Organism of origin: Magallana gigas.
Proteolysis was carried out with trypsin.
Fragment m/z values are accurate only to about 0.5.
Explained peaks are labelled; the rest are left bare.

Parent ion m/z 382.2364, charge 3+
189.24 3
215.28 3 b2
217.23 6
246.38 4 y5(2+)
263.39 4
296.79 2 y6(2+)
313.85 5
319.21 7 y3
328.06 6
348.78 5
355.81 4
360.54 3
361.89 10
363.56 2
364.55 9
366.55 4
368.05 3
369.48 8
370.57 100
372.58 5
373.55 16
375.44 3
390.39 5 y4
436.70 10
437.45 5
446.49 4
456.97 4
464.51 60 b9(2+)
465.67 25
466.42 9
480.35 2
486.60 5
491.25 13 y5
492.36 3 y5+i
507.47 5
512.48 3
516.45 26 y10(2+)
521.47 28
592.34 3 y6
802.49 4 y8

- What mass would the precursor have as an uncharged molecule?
  By the relation M = (m/z − 1.00728) × 3, M is 1143.687 Da.

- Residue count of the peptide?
  Residue count: 11.

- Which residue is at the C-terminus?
  Lysine, i.e. K.

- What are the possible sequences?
  LTKPITTATAK, near certain, 99%